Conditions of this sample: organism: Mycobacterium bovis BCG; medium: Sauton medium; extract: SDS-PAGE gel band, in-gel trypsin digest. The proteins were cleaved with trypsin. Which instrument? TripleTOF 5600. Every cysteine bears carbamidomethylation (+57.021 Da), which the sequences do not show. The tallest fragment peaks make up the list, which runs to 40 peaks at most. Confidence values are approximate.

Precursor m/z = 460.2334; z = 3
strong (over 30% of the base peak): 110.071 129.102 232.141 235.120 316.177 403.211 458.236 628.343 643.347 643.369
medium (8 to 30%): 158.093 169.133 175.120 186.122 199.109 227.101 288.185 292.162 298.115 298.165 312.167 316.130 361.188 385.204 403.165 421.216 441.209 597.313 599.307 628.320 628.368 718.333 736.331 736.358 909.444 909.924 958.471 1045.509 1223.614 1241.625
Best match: HPVSPW(diox)GKPEGR (prob. 0.90)
Calculated mass: 1377.6789 Da
Mass error: -0.4 ppm
Explained intensity: 67%
Bond coverage: 9 of 11
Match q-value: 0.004
Observed mass: 1377.678 Da
Fragment assignments: {"y4": 458.236, "imm(H)": 110.071, "b3-H2O": 316.177, "y6": 643.347, "y2": 232.141, "b2": 235.120, "b4-H2O": 403.211, "y11": 1241.625, "y1": 175.120, "b4": 421.216, "b6-H2O": 718.333, "y3": 361.188, "b6": 736.331, "internal PW(diox)": 316.130, "y4-NH3": 441.209, "internal PE": 227.101, "internal PE-CO": 199.109, "y1-NH3": 158.093, "internal SPW(diox)": 403.165, "y9": 1045.509, "y11-H2O": 1223.614, "internal GK": 186.122, "y8": 958.471}